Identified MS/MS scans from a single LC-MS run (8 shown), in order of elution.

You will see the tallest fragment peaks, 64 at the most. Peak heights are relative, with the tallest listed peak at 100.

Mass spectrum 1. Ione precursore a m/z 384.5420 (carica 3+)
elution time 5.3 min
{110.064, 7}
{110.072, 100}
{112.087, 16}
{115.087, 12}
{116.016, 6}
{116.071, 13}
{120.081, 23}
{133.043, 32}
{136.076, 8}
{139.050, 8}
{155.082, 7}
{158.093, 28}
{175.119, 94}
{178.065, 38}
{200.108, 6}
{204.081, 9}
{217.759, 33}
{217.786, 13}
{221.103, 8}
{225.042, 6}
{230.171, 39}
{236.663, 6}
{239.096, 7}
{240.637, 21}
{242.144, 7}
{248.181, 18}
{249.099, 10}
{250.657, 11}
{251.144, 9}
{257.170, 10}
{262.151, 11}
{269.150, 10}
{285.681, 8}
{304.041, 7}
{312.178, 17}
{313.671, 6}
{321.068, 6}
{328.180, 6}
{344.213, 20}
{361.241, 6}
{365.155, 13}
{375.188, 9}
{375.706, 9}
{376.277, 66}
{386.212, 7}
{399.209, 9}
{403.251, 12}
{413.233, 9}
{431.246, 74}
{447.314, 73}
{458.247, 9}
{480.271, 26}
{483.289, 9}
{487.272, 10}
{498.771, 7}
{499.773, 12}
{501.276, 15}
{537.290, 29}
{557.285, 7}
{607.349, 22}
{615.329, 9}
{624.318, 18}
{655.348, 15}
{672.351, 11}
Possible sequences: {"[TMT6plex]-NSPSGPAHR": 0.99}
Modifications: a TMT 6/10/11-plex tag on the N-terminus; Molecular formula: C45[13C]4H79N16[15N]O15; Protein match: Rho GTPase-activating protein 21 (Arhgap21, A0A8I6GDA1)
Ions assigned:
{110.064, 7} <unknown>
{110.072, 100} <imm. H>
{112.087, 16} <imm. R-NH3>
{115.087, 12} <unknown>
{116.016, 6} <unknown>
{116.071, 13} <unknown>
{120.081, 23} <unknown>
{133.043, 32} <unknown>
{136.076, 8} <unknown>
{139.050, 8} <unknown>
{155.082, 7} <internal GP>
{158.093, 28} <y1-NH3+>
{175.119, 94} <y1+>
{178.065, 38} <unknown>
{200.108, 6} <unknown>
{204.081, 9} <unknown>
{217.759, 33} <unknown>
{217.786, 13} <unknown>
{221.103, 8} <unknown>
{225.042, 6} <unknown>
{230.171, 39} <intact tag>
{236.663, 6} <unknown>
{239.096, 7} <unknown>
{240.637, 21} <y4++>
{242.144, 7} <unknown>
{248.181, 18} <unknown>
{249.099, 10} <unknown>
{250.657, 11} <unknown>
{251.144, 9} <unknown>
{257.170, 10} <unknown>
{262.151, 11} <unknown>
{269.150, 10} <y5++>
{285.681, 8} <unknown>
{304.041, 7} <unknown>
{312.178, 17} <y2+>
{313.671, 6} <unknown>
{321.068, 6} <unknown>
{328.180, 6} <unknown>
{344.213, 20} <b1+>
{361.241, 6} <unknown>
{365.155, 13} <unknown>
{375.188, 9} <unknown>
{375.706, 9} <unknown>
{376.277, 66} <unknown>
{386.212, 7} <unknown>
{399.209, 9} <unknown>
{403.251, 12} <a2+>
{413.233, 9} <b2-H2O+>
{431.246, 74} <b2+>
{447.314, 73} <unknown>
{458.247, 9} <unknown>
{480.271, 26} <y4+>
{483.289, 9} <unknown>
{487.272, 10} <unknown>
{498.771, 7} <unknown>
{499.773, 12} <unknown>
{501.276, 15} <unknown>
{537.290, 29} <y5+>
{557.285, 7} <unknown>
{607.349, 22} <unknown>
{615.329, 9} <b4+>
{624.318, 18} <y6+>
{655.348, 15} <unknown>
{672.351, 11} <b5+>

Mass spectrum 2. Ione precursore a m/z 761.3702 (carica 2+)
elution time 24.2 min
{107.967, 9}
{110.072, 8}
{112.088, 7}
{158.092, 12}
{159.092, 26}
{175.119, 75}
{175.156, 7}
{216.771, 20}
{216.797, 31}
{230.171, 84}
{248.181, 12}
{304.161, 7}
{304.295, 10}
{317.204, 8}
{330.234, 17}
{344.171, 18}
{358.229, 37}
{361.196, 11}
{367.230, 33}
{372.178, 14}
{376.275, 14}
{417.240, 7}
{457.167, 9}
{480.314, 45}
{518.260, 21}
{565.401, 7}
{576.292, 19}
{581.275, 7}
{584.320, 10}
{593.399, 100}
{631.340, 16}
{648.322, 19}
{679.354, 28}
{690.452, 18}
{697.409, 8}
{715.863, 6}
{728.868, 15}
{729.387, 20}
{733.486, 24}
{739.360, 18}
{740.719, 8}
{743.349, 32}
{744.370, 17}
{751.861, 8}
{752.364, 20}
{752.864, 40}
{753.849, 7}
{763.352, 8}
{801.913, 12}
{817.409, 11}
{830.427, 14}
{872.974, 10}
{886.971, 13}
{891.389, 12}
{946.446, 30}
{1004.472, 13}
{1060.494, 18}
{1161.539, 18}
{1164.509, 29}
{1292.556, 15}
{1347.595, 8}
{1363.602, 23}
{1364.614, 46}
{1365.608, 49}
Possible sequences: {"[TMT6plex]-QC[Carbamidomethyl]IEGENTWR": 0.99}
Modifications: a TMT 6/10/11-plex tag on the N-terminus and carbamidomethylation on C2; Molecular formula: C61[13C]4H101N18[15N]O21S; Protein match: E3 ubiquitin-protein ligase (Hectd1, D3ZLS5)
Ions assigned:
{107.967, 9} <unknown>
{110.072, 8} <unknown>
{112.088, 7} <imm. R-NH3>
{158.092, 12} <y1-NH3+>
{159.092, 26} <imm. W>
{175.119, 75} <y1+>
{175.156, 7} <unknown>
{216.771, 20} <unknown>
{216.797, 31} <unknown>
{230.171, 84} <intact tag>
{248.181, 12} <unknown>
{304.161, 7} <unknown>
{304.295, 10} <unknown>
{317.204, 8} <unknown>
{330.234, 17} <a1+>
{344.171, 18} <y2-NH3+>
{358.229, 37} <b1+>
{361.196, 11} <y2+>
{367.230, 33} <unknown>
{372.178, 14} <unknown>
{376.275, 14} <unknown>
{417.240, 7} <unknown>
{457.167, 9} <unknown>
{480.314, 45} <unknown>
{518.260, 21} <b2+>
{565.401, 7} <unknown>
{576.292, 19} <y4+>
{581.275, 7} <unknown>
{584.320, 10} <unknown>
{593.399, 100} <unknown>
{631.340, 16} <b3+>
{648.322, 19} <unknown>
{679.354, 28} <unknown>
{690.452, 18} <unknown>
{697.409, 8} <unknown>
{715.863, 6} <unknown>
{728.868, 15} <unknown>
{729.387, 20} <unknown>
{733.486, 24} <unknown>
{739.360, 18} <unknown>
{740.719, 8} <unknown>
{743.349, 32} <b4-NH3+>
{744.370, 17} <unknown>
{751.861, 8} <unknown>
{752.364, 20} <prec-H2O++>
{752.864, 40} <prec-NH3++>
{753.849, 7} <unknown>
{763.352, 8} <unknown>
{801.913, 12} <unknown>
{817.409, 11} <b5+>
{830.427, 14} <unknown>
{872.974, 10} <unknown>
{886.971, 13} <unknown>
{891.389, 12} <y7+>
{946.446, 30} <b6+>
{1004.472, 13} <y8+>
{1060.494, 18} <b7+>
{1161.539, 18} <b8+>
{1164.509, 29} <y9+>
{1292.556, 15} <unknown>
{1347.595, 8} <b9+>
{1363.602, 23} <unknown>
{1364.614, 46} <unknown>
{1365.608, 49} <unknown>

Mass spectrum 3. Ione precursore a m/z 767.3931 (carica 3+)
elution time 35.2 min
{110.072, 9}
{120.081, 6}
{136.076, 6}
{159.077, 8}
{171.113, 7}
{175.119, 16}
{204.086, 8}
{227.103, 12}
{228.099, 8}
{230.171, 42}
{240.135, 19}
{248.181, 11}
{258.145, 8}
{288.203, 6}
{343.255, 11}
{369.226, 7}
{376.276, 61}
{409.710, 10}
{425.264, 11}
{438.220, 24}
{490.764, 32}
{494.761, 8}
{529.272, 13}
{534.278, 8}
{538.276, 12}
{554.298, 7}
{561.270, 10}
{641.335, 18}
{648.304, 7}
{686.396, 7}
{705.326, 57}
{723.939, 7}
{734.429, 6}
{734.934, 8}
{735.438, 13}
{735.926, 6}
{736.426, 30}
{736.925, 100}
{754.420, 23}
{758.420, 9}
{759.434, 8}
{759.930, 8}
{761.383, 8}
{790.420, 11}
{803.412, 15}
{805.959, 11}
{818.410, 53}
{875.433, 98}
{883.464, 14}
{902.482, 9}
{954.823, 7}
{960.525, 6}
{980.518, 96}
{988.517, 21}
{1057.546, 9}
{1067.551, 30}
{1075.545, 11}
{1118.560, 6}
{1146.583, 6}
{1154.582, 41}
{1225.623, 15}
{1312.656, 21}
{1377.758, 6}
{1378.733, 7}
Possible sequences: {"[TMT6plex]-SEDSGIGLSASSPELSEHLR": 0.99}
Modifications: a TMT 6/10/11-plex tag on the N-terminus; Molecular formula: C93[13C]4H159N26[15N]O37
Ions assigned:
{110.072, 9} <imm. H>
{120.081, 6} <unknown>
{136.076, 6} <unknown>
{159.077, 8} <internal SA>
{171.113, 7} <internal GI>
{175.119, 16} <y1+>
{204.086, 8} <unknown>
{227.103, 12} <internal PE>
{228.099, 8} <unknown>
{230.171, 42} <intact tag>
{240.135, 19} <internal SGI-H2O>
{248.181, 11} <unknown>
{258.145, 8} <internal SGI>
{288.203, 6} <y2+>
{343.255, 11} <unknown>
{369.226, 7} <unknown>
{376.276, 61} <unknown>
{409.710, 10} <unknown>
{425.264, 11} <y3+>
{438.220, 24} <unknown>
{490.764, 32} <y8++>
{494.761, 8} <unknown>
{529.272, 13} <unknown>
{534.278, 8} <y9++>
{538.276, 12} <unknown>
{554.298, 7} <unknown>
{561.270, 10} <b3+>
{641.335, 18} <y5+>
{648.304, 7} <b4+>
{686.396, 7} <unknown>
{705.326, 57} <b5+>
{723.939, 7} <unknown>
{734.429, 6} <unknown>
{734.934, 8} <unknown>
{735.438, 13} <unknown>
{735.926, 6} <unknown>
{736.426, 30} <unknown>
{736.925, 100} <unknown>
{754.420, 23} <y6+>
{758.420, 9} <unknown>
{759.434, 8} <unknown>
{759.930, 8} <unknown>
{761.383, 8} <prec-H2O+++>
{790.420, 11} <a6+>
{803.412, 15} <unknown>
{805.959, 11} <unknown>
{818.410, 53} <b6+>
{875.433, 98} <b7+>
{883.464, 14} <y7+>
{902.482, 9} <unknown>
{954.823, 7} <unknown>
{960.525, 6} <a8+>
{980.518, 96} <y8+>
{988.517, 21} <b8+>
{1057.546, 9} <b9-H2O+>
{1067.551, 30} <y9+>
{1075.545, 11} <b9+>
{1118.560, 6} <unknown>
{1146.583, 6} <b10+>
{1154.582, 41} <y10+>
{1225.623, 15} <y11+>
{1312.656, 21} <y12+>
{1377.758, 6} <unknown>
{1378.733, 7} <unknown>

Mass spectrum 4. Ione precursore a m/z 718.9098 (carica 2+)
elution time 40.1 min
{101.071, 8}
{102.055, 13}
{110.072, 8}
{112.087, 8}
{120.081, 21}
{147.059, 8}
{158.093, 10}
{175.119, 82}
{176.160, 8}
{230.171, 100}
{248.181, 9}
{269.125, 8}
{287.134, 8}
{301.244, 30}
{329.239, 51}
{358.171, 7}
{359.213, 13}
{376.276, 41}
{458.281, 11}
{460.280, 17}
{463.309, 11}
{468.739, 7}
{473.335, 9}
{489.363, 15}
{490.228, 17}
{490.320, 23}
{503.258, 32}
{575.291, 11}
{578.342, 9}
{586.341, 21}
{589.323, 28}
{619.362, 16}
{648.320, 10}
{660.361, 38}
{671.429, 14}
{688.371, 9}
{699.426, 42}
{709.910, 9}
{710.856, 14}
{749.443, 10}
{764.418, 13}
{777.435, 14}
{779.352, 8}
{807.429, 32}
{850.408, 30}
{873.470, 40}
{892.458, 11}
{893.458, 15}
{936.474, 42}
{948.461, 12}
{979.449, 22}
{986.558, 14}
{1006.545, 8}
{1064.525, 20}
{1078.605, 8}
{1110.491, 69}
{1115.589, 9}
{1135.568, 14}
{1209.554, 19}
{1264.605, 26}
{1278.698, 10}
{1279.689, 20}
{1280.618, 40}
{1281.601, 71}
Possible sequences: {"[TMT6plex]-ESEIMELK[TMT6plex]": 0.90}
Modifications: a TMT 6/10/11-plex tag on the N-terminus and a TMT 6/10/11-plex tag on K8; Molecular formula: C57[13C]8H111N11[15N]2O20S; Protein match: Syntabulin (Sybu, A0A8I6A508)
Ions assigned:
{101.071, 8} <unknown>
{102.055, 13} <imm. E>
{110.072, 8} <unknown>
{112.087, 8} <unknown>
{120.081, 21} <unknown>
{147.059, 8} <unknown>
{158.093, 10} <unknown>
{175.119, 82} <unknown>
{176.160, 8} <unknown>
{230.171, 100} <intact tag>
{248.181, 9} <unknown>
{269.125, 8} <unknown>
{287.134, 8} <unknown>
{301.244, 30} <unknown>
{329.239, 51} <unknown>
{358.171, 7} <unknown>
{359.213, 13} <b1+>
{376.276, 41} <y1+>
{458.281, 11} <unknown>
{460.280, 17} <unknown>
{463.309, 11} <unknown>
{468.739, 7} <unknown>
{473.335, 9} <unknown>
{489.363, 15} <y2+>
{490.228, 17} <unknown>
{490.320, 23} <unknown>
{503.258, 32} <unknown>
{575.291, 11} <b3+>
{578.342, 9} <unknown>
{586.341, 21} <unknown>
{589.323, 28} <unknown>
{619.362, 16} <unknown>
{648.320, 10} <unknown>
{660.361, 38} <unknown>
{671.429, 14} <unknown>
{688.371, 9} <b4+>
{699.426, 42} <unknown>
{709.910, 9} <prec-H2O++>
{710.856, 14} <unknown>
{749.443, 10} <y4+>
{764.418, 13} <unknown>
{777.435, 14} <unknown>
{779.352, 8} <unknown>
{807.429, 32} <unknown>
{850.408, 30} <unknown>
{873.470, 40} <unknown>
{892.458, 11} <unknown>
{893.458, 15} <unknown>
{936.474, 42} <unknown>
{948.461, 12} <b6+>
{979.449, 22} <unknown>
{986.558, 14} <unknown>
{1006.545, 8} <unknown>
{1064.525, 20} <unknown>
{1078.605, 8} <y7+>
{1110.491, 69} <unknown>
{1115.589, 9} <unknown>
{1135.568, 14} <unknown>
{1209.554, 19} <unknown>
{1264.605, 26} <unknown>
{1278.698, 10} <unknown>
{1279.689, 20} <unknown>
{1280.618, 40} <unknown>
{1281.601, 71} <unknown>
Likely co-fragmented peptide: [TMT6plex]-VMEAFEQAER, 2+, precursor 719.87. Ions: 175.12 [y1+], 460.28 [b2+], 503.26 [y4+], 589.32 [b3+], 660.36 [b4+], 807.43 [b5+], 850.41 [y7+], 936.47 [b6+], 979.45 [y8+], 1064.53 [b7+], 1110.49 [y9+], 1135.57 [b8+], 1264.61 [b9+]

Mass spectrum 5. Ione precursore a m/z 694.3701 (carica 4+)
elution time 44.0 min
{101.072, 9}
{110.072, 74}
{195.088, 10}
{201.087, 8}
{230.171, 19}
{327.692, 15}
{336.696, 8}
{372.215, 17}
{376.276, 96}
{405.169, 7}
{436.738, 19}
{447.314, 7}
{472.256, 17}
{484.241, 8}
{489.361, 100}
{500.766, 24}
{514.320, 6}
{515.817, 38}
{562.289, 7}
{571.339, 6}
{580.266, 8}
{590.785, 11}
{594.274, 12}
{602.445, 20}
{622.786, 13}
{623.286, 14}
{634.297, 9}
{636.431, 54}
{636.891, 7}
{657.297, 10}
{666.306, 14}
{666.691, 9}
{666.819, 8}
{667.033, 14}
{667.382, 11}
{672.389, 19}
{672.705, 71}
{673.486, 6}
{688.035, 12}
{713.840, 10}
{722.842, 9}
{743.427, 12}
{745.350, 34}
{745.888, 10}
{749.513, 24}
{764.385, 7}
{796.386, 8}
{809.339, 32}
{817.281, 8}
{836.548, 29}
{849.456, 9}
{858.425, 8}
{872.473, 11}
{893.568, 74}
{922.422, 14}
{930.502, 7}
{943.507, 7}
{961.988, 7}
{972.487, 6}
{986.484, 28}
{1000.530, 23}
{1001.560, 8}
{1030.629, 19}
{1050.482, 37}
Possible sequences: {"[TMT6plex]-AAAASAAEAGIATPGTEDSDDALLK[TMT6plex]": 0.90}
Modifications: a TMT 6/10/11-plex tag on the N-terminus and a TMT 6/10/11-plex tag on K25; Molecular formula: C112[13C]8H198N28[15N]2O44; Protein match: 26S proteasome non-ATPase regulatory subunit 4 (Psmd4, Q9ESH1)
Ions assigned:
{101.072, 9} <unknown>
{110.072, 74} <unknown>
{195.088, 10} <unknown>
{201.087, 8} <unknown>
{230.171, 19} <intact tag>
{327.692, 15} <unknown>
{336.696, 8} <unknown>
{372.215, 17} <unknown>
{376.276, 96} <y1+>
{405.169, 7} <unknown>
{436.738, 19} <unknown>
{447.314, 7} <unknown>
{472.256, 17} <unknown>
{484.241, 8} <unknown>
{489.361, 100} <y2+>
{500.766, 24} <unknown>
{514.320, 6} <b4+>
{515.817, 38} <unknown>
{562.289, 7} <unknown>
{571.339, 6} <unknown>
{580.266, 8} <unknown>
{590.785, 11} <unknown>
{594.274, 12} <unknown>
{602.445, 20} <y3+>
{622.786, 13} <unknown>
{623.286, 14} <unknown>
{634.297, 9} <unknown>
{636.431, 54} <unknown>
{636.891, 7} <unknown>
{657.297, 10} <unknown>
{666.306, 14} <unknown>
{666.691, 9} <unknown>
{666.819, 8} <unknown>
{667.033, 14} <unknown>
{667.382, 11} <unknown>
{672.389, 19} <b6+>
{672.705, 71} <unknown>
{673.486, 6} <y4+>
{688.035, 12} <unknown>
{713.840, 10} <unknown>
{722.842, 9} <unknown>
{743.427, 12} <b7+>
{745.350, 34} <unknown>
{745.888, 10} <unknown>
{749.513, 24} <unknown>
{764.385, 7} <unknown>
{796.386, 8} <unknown>
{809.339, 32} <unknown>
{817.281, 8} <unknown>
{836.548, 29} <unknown>
{849.456, 9} <unknown>
{858.425, 8} <unknown>
{872.473, 11} <b8+>
{893.568, 74} <unknown>
{922.422, 14} <unknown>
{930.502, 7} <unknown>
{943.507, 7} <b9+>
{961.988, 7} <unknown>
{972.487, 6} <unknown>
{986.484, 28} <unknown>
{1000.530, 23} <b10+>
{1001.560, 8} <unknown>
{1030.629, 19} <unknown>
{1050.482, 37} <unknown>
Likely co-fragmented peptide: [TMT6plex]-GEMM[Oxidation]DLQHGSLFLK[TMT6plex], 3+, precursor 694.04. Ions: 636.43 [y3+], 749.51 [y4+], 809.34 [b5+], 836.55 [y5+], 893.57 [y6+], 922.42 [b6+], 1030.63 [y7+], 1050.48 [b7+]

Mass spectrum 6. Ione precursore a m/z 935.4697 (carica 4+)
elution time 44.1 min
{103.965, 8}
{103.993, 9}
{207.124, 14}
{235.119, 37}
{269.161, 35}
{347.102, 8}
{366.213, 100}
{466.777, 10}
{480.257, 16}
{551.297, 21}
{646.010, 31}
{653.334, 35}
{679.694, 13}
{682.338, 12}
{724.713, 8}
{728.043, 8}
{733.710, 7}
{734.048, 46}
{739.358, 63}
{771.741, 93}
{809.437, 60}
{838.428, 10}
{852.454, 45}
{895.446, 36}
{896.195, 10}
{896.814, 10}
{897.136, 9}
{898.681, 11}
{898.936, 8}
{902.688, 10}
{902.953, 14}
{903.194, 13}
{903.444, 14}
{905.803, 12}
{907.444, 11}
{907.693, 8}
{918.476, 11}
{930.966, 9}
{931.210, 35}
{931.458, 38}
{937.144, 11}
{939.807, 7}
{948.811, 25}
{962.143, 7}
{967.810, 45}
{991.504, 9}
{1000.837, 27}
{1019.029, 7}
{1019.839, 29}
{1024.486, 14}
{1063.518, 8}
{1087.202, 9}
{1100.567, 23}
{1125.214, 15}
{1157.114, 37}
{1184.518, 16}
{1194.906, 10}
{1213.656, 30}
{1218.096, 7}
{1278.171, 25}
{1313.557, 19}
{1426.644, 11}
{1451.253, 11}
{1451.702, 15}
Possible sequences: {"[TMT6plex]-K[TMT6plex]SEEEEDASK[TMT6plex]DTYIIEC[Carbamidomethyl]EGVGMANPHL": 0.99}
Modifications: a TMT 6/10/11-plex tag on the N-terminus, a TMT 6/10/11-plex tag on K1, a TMT 6/10/11-plex tag on K10 and carbamidomethylation on C17; Molecular formula: C151[13C]12H259N36[15N]3O56S2; Protein match: RNA 3'-terminal phosphate cyclase (Rtca, A0A8I6AF49)
Ions assigned:
{103.965, 8} <unknown>
{103.993, 9} <unknown>
{207.124, 14} <internal PH-CO>
{235.119, 37} <internal PH>
{269.161, 35} <y2+>
{347.102, 8} <internal C[Carbamidomethyl]EG>
{366.213, 100} <y3+>
{466.777, 10} <b4++>
{480.257, 16} <y4+>
{551.297, 21} <y5+>
{646.010, 31} <b11+++>
{653.334, 35} <b7++>
{679.694, 13} <b12+++>
{682.338, 12} <y6+>
{724.713, 8} <unknown>
{728.043, 8} <unknown>
{733.710, 7} <unknown>
{734.048, 46} <b13+++>
{739.358, 63} <y7+>
{771.741, 93} <b14+++>
{809.437, 60} <b15+++>
{838.428, 10} <y8+>
{852.454, 45} <b16+++>
{895.446, 36} <y9+>
{896.195, 10} <unknown>
{896.814, 10} <unknown>
{897.136, 9} <unknown>
{898.681, 11} <unknown>
{898.936, 8} <unknown>
{902.688, 10} <unknown>
{902.953, 14} <unknown>
{903.194, 13} <unknown>
{903.444, 14} <unknown>
{905.803, 12} <b17+++>
{907.444, 11} <unknown>
{907.693, 8} <unknown>
{918.476, 11} <unknown>
{930.966, 9} <prec-H2O++++>
{931.210, 35} <prec-NH3++++>
{931.458, 38} <prec-NH3++++ 13C>
{937.144, 11} <unknown>
{939.807, 7} <unknown>
{948.811, 25} <b18+++>
{962.143, 7} <unknown>
{967.810, 45} <b19+++>
{991.504, 9} <unknown>
{1000.837, 27} <b20+++>
{1019.029, 7} <b12++>
{1019.839, 29} <b21+++>
{1024.486, 14} <y10+>
{1063.518, 8} <b22+++>
{1087.202, 9} <b23+++>
{1100.567, 23} <b13++>
{1125.214, 15} <b24+++>
{1157.114, 37} <b14++>
{1184.518, 16} <y11+>
{1194.906, 10} <unknown>
{1213.656, 30} <b15++>
{1218.096, 7} <unknown>
{1278.171, 25} <b16++>
{1313.557, 19} <y12+>
{1426.644, 11} <y13+>
{1451.253, 11} <unknown>
{1451.702, 15} <unknown>

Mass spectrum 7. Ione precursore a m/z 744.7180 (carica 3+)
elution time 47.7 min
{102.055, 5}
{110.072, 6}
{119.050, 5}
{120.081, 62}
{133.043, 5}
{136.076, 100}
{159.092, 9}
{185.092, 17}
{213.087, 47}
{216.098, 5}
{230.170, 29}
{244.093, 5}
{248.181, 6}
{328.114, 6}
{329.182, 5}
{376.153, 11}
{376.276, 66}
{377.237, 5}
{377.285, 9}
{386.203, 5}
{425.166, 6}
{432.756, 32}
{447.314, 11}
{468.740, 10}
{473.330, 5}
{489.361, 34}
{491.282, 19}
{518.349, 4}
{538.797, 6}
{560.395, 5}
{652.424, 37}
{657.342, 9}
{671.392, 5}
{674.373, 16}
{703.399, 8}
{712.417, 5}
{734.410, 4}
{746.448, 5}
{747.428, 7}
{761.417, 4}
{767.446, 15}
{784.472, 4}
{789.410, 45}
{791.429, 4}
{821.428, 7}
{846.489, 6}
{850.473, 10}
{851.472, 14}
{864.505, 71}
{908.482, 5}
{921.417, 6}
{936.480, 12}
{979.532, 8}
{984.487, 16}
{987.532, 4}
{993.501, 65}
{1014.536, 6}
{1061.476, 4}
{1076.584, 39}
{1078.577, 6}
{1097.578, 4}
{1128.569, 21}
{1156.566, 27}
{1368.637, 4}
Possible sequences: {"[TMT6plex]-FGGPSNFGYPDPDYLK[TMT6plex]": 0.99}
Modifications: a TMT 6/10/11-plex tag on the N-terminus and a TMT 6/10/11-plex tag on K16; Molecular formula: C100[13C]8H152N20[15N]2O29; Protein match: E3 ubiquitin-protein ligase (Dtx3l, D3Z8X6)
Ions assigned:
{102.055, 5} <unknown>
{110.072, 6} <unknown>
{119.050, 5} <unknown>
{120.081, 62} <imm. F>
{133.043, 5} <unknown>
{136.076, 100} <imm. Y>
{159.092, 9} <unknown>
{185.092, 17} <internal PS>
{213.087, 47} <internal PD>
{216.098, 5} <unknown>
{230.170, 29} <intact tag>
{244.093, 5} <unknown>
{248.181, 6} <unknown>
{328.114, 6} <internal DPD>
{329.182, 5} <unknown>
{376.153, 11} <internal YPD>
{376.276, 66} <y1+>
{377.237, 5} <b1+>
{377.285, 9} <unknown>
{386.203, 5} <unknown>
{425.166, 6} <internal PDPD>
{432.756, 32} <y5++>
{447.314, 11} <unknown>
{468.740, 10} <unknown>
{473.330, 5} <unknown>
{489.361, 34} <y2+>
{491.282, 19} <b3+>
{518.349, 4} <unknown>
{538.797, 6} <y7++>
{560.395, 5} <unknown>
{652.424, 37} <y3+>
{657.342, 9} <unknown>
{671.392, 5} <unknown>
{674.373, 16} <unknown>
{703.399, 8} <unknown>
{712.417, 5} <unknown>
{734.410, 4} <unknown>
{746.448, 5} <unknown>
{747.428, 7} <unknown>
{761.417, 4} <a6+>
{767.446, 15} <y4+>
{784.472, 4} <unknown>
{789.410, 45} <b6+>
{791.429, 4} <unknown>
{821.428, 7} <unknown>
{846.489, 6} <y5-H2O+>
{850.473, 10} <unknown>
{851.472, 14} <unknown>
{864.505, 71} <y5+>
{908.482, 5} <a7+>
{921.417, 6} <unknown>
{936.480, 12} <b7+>
{979.532, 8} <y6+>
{984.487, 16} <unknown>
{987.532, 4} <unknown>
{993.501, 65} <b8+>
{1014.536, 6} <unknown>
{1061.476, 4} <unknown>
{1076.584, 39} <y7+>
{1078.577, 6} <unknown>
{1097.578, 4} <unknown>
{1128.569, 21} <a9+>
{1156.566, 27} <b9+>
{1368.637, 4} <b11+>

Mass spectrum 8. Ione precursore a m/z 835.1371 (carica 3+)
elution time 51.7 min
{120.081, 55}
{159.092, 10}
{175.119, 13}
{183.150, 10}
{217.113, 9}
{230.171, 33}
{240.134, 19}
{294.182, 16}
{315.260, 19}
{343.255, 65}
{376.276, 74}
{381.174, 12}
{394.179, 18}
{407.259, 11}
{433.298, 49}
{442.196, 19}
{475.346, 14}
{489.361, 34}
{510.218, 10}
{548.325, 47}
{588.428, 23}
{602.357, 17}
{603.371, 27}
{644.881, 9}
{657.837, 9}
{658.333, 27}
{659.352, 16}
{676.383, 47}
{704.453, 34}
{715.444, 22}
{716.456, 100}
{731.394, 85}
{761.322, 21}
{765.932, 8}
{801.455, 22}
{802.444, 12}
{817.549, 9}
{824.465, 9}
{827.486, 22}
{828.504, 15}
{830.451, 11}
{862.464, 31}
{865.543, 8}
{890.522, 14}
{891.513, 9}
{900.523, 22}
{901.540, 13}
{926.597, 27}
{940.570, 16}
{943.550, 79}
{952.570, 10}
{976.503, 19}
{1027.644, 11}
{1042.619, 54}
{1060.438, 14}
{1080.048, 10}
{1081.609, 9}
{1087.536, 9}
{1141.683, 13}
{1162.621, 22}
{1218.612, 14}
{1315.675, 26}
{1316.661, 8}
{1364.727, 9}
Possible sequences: {"[TMT6plex]-IMQLLDVPPGEESGGYVIK[TMT6plex]": 0.99}
Modifications: a TMT 6/10/11-plex tag on the N-terminus and a TMT 6/10/11-plex tag on K19; Molecular formula: C108[13C]8H189N23[15N]2O33S
Ions assigned:
{120.081, 55} <unknown>
{159.092, 10} <unknown>
{175.119, 13} <unknown>
{183.150, 10} <unknown>
{217.113, 9} <unknown>
{230.171, 33} <intact tag>
{240.134, 19} <unknown>
{294.182, 16} <internal VPP>
{315.260, 19} <a1+>
{343.255, 65} <b1+>
{376.276, 74} <y1+>
{381.174, 12} <unknown>
{394.179, 18} <unknown>
{407.259, 11} <unknown>
{433.298, 49} <unknown>
{442.196, 19} <unknown>
{475.346, 14} <unknown>
{489.361, 34} <y2+>
{510.218, 10} <internal PPGEE>
{548.325, 47} <unknown>
{588.428, 23} <y3+>
{602.357, 17} <b3+>
{603.371, 27} <unknown>
{644.881, 9} <unknown>
{657.837, 9} <unknown>
{658.333, 27} <unknown>
{659.352, 16} <unknown>
{676.383, 47} <unknown>
{704.453, 34} <unknown>
{715.444, 22} <b4+>
{716.456, 100} <unknown>
{731.394, 85} <y12++>
{761.322, 21} <unknown>
{765.932, 8} <unknown>
{801.455, 22} <unknown>
{802.444, 12} <unknown>
{817.549, 9} <unknown>
{824.465, 9} <unknown>
{827.486, 22} <unknown>
{828.504, 15} <unknown>
{830.451, 11} <unknown>
{862.464, 31} <unknown>
{865.543, 8} <y6+>
{890.522, 14} <unknown>
{891.513, 9} <unknown>
{900.523, 22} <unknown>
{901.540, 13} <unknown>
{926.597, 27} <unknown>
{940.570, 16} <unknown>
{943.550, 79} <b6+>
{952.570, 10} <y7+>
{976.503, 19} <unknown>
{1027.644, 11} <unknown>
{1042.619, 54} <b7+>
{1060.438, 14} <unknown>
{1080.048, 10} <unknown>
{1081.609, 9} <y8+>
{1087.536, 9} <unknown>
{1141.683, 13} <unknown>
{1162.621, 22} <unknown>
{1218.612, 14} <unknown>
{1315.675, 26} <unknown>
{1316.661, 8} <unknown>
{1364.727, 9} <y11+>
Likely co-fragmented peptide: [TMT6plex]-IPYLPITNFNQNWQDGK[TMT6plex], 3+, precursor 836.12. Ions: 433.30 [y2+], 548.33 [y3+], 603.37 [b3+], 676.38 [y4+], 716.46 [b4+], 862.46 [y5+], 926.60 [b6+], 976.50 [y6+], 1027.64 [b7+], 1141.68 [b8+], 1218.61 [y8+]

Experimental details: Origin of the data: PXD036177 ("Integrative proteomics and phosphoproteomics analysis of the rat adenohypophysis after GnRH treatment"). Sample organism: Rattus norvegicus. Sample details: material: adenohypophysis; multiplexed conditions: negative control and GnRH (gonadorelin) treated. For digestion, trypsin was used. The spectra come from Q Exactive HF, and fragmentation was by HCD.